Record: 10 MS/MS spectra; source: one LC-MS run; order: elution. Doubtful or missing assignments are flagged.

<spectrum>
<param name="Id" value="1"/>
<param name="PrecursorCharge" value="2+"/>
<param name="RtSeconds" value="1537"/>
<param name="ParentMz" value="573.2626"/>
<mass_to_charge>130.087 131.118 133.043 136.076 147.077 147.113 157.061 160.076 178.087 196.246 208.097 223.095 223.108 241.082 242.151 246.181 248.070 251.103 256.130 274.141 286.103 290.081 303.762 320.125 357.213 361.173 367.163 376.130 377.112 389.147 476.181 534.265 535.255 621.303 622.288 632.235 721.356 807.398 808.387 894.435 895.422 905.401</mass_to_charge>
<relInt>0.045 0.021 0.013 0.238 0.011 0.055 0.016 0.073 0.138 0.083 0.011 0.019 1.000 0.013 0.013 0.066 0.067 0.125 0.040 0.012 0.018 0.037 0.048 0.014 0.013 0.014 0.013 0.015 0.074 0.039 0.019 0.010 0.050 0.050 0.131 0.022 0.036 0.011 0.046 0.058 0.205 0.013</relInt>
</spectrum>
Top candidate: SYSSVSC[Carbamidomethyl]Q[Deamidated]VK (0.98)
Explained intensity: 78%
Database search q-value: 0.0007
Fragment annotation: 130.087: y1-NH3, 133.043: imm(C(cam)), 136.076: imm(Y), 147.113: y1, 223.108: a2, 246.181: y2, 248.070: internal SC[Carbamidomethyl], 251.103: b2, 256.130: internal SSV-H2O, 274.141: internal SSV, 290.081: internal C[Carbamidomethyl]Q[Deamidated], 320.125: b3-H2O, 357.213: y3-H2O, 361.173: internal SSVS, 377.112: internal SC[Carbamidomethyl]Q[Deamidated], 389.147: internal C[Carbamidomethyl]Q[Deamidated]V, 476.181: internal VSC[Carbamidomethyl]Q[Deamidated], 535.255: y4, 622.288: y5, 721.356: y6, 808.387: y7, 895.422: y8

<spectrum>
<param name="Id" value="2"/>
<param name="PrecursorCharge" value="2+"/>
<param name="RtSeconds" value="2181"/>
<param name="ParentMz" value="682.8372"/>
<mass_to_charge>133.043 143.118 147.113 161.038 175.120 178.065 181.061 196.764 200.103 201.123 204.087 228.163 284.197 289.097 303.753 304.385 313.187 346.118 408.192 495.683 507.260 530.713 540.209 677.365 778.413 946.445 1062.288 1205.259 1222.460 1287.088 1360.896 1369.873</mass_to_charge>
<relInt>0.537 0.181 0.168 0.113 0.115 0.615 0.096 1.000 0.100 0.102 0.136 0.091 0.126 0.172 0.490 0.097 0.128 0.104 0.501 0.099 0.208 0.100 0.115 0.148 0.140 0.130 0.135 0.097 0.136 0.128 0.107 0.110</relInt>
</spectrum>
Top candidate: C[Carbamidomethyl]QGQLTGIVC[Carbamidomethyl]TK (0.99)
Explained intensity: 30%
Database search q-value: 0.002
Species: Equus caballus
Fragment annotation: 133.043: a1, 147.113: y1, 289.097: b2, 346.118: b3, 408.192: y3, 507.260: y4, 677.365: y6, 778.413: y7

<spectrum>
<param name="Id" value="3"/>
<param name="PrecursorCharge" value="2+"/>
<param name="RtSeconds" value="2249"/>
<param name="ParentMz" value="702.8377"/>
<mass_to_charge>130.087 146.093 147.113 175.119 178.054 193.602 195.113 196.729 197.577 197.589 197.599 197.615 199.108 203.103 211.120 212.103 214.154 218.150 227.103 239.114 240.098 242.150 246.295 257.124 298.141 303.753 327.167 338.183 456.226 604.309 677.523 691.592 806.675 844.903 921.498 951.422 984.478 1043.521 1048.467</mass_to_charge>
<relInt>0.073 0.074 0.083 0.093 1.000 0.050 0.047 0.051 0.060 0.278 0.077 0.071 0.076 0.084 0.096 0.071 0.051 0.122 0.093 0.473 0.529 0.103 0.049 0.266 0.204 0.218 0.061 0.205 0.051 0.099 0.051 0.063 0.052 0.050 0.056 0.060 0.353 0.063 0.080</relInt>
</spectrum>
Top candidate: QQVPEAM[Oxidation]WAEAK with an M+1 precursor (0.95)
Explained intensity: 45%
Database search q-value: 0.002
Species: Equus caballus
Fragment annotation: 130.087: y1-NH3, 147.113: y1, 218.150: y2, 239.114: b2-H2O, 240.098: b2-NH3, 257.124: b2, 298.141: internal PEA, 338.183: b3-H2O, 604.309: y5, 951.422: y8, 984.478: y9-CH4SO, 1048.467: y9

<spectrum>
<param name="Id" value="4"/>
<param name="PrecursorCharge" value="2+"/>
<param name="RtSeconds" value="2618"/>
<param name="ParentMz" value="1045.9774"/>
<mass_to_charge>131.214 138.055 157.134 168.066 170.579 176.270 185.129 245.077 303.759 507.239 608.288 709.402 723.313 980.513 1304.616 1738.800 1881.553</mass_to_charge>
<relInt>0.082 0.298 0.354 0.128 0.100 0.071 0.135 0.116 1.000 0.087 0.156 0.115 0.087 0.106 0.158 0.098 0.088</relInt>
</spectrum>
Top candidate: AIEDEGGNPDEIEITSEGSK with an M+1 precursor (0.60)
Fragment annotation: 157.134: a2, 185.129: b2, 507.239: y5, 608.288: y6, 1304.616: y12

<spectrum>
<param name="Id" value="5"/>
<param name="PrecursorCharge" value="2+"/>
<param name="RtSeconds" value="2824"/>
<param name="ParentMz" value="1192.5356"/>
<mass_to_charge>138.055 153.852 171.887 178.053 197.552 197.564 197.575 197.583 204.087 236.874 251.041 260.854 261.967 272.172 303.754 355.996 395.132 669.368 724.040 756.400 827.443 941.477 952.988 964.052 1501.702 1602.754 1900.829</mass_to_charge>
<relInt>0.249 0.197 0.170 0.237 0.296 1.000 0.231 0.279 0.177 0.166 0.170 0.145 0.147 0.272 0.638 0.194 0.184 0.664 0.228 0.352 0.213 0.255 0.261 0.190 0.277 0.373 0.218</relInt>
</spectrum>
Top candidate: VFC[Carbamidomethyl]NMETGETC[Carbamidomethyl]INASPSNVPR with an M+1 precursor (0.90)
Explained intensity: 31%
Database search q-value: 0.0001
Species: Equus caballus
Fragment annotation: 272.172: y2, 669.368: y6, 756.400: y7, 827.443: y8, 941.477: y9, 1501.702: y14, 1602.754: y15

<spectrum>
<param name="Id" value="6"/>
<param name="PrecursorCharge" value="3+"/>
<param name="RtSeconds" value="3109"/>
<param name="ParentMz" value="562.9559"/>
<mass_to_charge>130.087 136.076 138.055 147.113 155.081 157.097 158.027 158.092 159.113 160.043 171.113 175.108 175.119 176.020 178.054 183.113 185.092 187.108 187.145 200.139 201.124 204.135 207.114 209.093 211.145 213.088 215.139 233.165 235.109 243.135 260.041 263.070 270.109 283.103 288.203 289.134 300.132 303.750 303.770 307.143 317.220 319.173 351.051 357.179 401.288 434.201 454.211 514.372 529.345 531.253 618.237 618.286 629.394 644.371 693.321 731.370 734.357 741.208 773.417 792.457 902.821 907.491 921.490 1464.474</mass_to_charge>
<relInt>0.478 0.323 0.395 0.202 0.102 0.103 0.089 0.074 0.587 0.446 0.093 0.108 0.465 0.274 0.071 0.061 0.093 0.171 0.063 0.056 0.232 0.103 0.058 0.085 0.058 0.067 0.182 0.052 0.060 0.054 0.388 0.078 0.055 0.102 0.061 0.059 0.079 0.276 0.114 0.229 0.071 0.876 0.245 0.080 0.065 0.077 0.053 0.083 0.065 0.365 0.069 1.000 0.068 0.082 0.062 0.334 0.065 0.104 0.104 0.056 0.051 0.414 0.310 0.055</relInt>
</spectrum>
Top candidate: SVNGQIENLISPDGSR with an M+1 precursor (0.90)
Explained intensity: 37%
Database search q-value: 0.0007
Species: Equus caballus
Fragment annotation: 158.092: y1-NH3, 159.113: a2, 175.119: y1, 187.108: b2, 209.093: y4-NH3 2+, 270.109: internal PDG, 300.132: internal NGQ, 319.173: y3, 357.179: internal IEN, 434.201: y4, 531.253: y5, 618.286: y6, 731.370: y7

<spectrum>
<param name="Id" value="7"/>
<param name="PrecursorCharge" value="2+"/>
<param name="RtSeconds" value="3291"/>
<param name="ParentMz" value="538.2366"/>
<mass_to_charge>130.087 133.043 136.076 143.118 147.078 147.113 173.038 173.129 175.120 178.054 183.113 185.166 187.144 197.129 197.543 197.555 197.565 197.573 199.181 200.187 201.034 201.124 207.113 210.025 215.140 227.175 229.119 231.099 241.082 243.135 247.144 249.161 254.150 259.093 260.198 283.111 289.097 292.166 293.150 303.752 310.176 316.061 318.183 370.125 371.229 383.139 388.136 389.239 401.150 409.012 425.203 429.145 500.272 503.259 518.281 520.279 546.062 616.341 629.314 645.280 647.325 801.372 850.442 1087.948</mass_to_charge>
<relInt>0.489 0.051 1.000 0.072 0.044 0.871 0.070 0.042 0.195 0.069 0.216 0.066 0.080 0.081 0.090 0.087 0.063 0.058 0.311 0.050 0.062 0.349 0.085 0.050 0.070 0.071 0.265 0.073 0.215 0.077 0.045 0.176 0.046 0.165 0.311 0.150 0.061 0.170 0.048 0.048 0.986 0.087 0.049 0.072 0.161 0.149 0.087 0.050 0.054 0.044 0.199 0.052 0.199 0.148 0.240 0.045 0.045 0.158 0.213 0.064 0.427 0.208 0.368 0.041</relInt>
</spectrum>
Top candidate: C[Pyro-carbamidomethyl]GDLEEELK (0.75)
Fragment annotation: 130.087: y1-NH3, 147.113: y1, 173.038: a2, 201.034: b2, 260.198: y2, 316.061: b3, 370.125: internal EEE-H2O, 371.229: y3-H2O, 388.136: internal EEE, 389.239: y3, 401.150: a4, 429.145: b4, 500.272: y4-H2O, 518.281: y4, 629.314: y5-H2O, 647.325: y5

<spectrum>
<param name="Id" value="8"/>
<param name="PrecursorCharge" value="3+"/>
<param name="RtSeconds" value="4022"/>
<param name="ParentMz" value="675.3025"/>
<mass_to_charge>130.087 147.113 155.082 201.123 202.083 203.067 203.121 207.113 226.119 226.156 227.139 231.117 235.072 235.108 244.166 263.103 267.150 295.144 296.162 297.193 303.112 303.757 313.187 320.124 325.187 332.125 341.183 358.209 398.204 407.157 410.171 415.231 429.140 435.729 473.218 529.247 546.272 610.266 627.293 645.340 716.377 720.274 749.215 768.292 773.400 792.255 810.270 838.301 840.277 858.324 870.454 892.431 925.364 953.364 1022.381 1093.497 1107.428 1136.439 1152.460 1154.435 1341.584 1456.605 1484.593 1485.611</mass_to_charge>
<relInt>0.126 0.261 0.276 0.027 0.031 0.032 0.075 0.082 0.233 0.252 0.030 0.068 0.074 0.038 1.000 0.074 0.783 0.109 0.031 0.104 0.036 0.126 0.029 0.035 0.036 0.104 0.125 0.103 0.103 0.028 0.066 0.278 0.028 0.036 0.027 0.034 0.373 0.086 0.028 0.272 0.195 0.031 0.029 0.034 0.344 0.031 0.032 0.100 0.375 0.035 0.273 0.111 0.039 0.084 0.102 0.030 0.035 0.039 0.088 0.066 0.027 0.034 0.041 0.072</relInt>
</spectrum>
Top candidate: FFDSFGDLSNPGAVMGNPK with an aluminium ion in place of three protons (+23.958 Da) (unlocalised) (0.90)
Species: Equus caballus
Fragment annotation: 130.087: y1-NH3, 147.113: y1, 155.082: internal PG, 201.123: internal LS, 202.083: internal SN, 203.067: internal DS, 203.121: internal VM-CO, 207.113: internal SF-CO, 226.119: internal PGA, 226.156: y2-H2O, 227.139: y2-NH3, 231.117: internal VM, 235.108: internal SF, 244.166: y2, 263.103: internal FD, 267.150: a2, 295.144: b2, 303.112: internal MGN, 325.187: internal PGAV, 341.183: y3-NH3, 358.209: y3, 398.204: y4-NH3, 407.157: internal DSFG, 410.171: b3, 415.231: y4, 435.729: y9 2+, 529.247: y5-NH3, 546.272: y5, 645.340: y6, 716.377: y7, 773.400: y8, 840.277: b7, 870.454: y9, 925.364: a8, 953.364: b8, 1022.381: b9-H2O, 1154.435: b10

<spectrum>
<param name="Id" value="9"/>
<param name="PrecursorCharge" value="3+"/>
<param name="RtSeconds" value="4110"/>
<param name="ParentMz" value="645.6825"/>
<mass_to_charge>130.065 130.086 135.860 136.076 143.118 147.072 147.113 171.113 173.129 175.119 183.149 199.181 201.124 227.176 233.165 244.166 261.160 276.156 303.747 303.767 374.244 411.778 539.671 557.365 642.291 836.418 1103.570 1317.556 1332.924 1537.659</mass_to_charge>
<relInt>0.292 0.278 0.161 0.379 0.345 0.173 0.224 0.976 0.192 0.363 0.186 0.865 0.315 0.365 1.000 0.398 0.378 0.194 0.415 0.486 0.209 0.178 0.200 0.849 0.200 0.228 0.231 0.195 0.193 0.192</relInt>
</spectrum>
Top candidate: FIILSQEGPLC[Carbamidomethyl]SLSIEK with an M+1 precursor (0.90)
Explained intensity: 26%
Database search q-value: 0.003
Species: Equus caballus
Fragment annotation: 130.086: y1-NH3, 147.113: y1, 233.165: a2, 261.160: b2, 276.156: y2, 374.244: b3, 836.418: y7, 1103.570: y10

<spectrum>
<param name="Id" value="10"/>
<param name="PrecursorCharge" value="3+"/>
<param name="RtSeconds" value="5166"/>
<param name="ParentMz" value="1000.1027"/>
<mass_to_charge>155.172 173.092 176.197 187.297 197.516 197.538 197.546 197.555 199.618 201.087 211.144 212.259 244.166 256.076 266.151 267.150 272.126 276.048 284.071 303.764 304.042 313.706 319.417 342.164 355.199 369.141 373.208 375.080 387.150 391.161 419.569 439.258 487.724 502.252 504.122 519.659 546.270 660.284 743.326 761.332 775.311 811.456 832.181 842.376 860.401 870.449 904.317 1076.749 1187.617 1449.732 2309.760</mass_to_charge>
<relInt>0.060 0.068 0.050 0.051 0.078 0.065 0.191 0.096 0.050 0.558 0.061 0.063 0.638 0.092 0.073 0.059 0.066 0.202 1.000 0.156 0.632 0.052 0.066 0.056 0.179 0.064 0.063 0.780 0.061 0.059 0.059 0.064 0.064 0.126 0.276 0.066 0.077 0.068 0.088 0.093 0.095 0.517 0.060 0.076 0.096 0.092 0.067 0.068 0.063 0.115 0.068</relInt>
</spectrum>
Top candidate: C[Pyro-carbamidomethyl]C[Carbamidomethyl]AEADPPAC[Carbamidomethyl]YATVFDQFTPLVEEPK (0.40)
Fragment annotation: 173.092: internal AT, 201.087: internal AE, 211.144: internal PL, 244.166: y2, 266.151: internal PPA, 272.126: internal AEA, 276.048: a2, 304.042: b2, 355.199: y3-H2O, 373.208: y3, 375.080: b3, 387.150: internal AEAD, 391.161: internal FDQ, 439.258: internal PLVE, 502.252: y4, 504.122: b4, 660.284: internal PPAC[Carbamidomethyl]YA, 811.456: y7, 1449.732: y12

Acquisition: The sample derives from Equus caballus. Label-free proteomics of horse cheek tooth dental pulp to characterise protein changes with ageing and dental disease. Teeth came from mature adult, old healthy and diseased (apical infection) horses, with old healthy teeth as age-matched controls for disease. Recorded for this sample: material: dental pulp of cheek tooth; extract: guanidine hydrochloride extract. Protease for the digest: trypsin. Acquired on Q Exactive HF.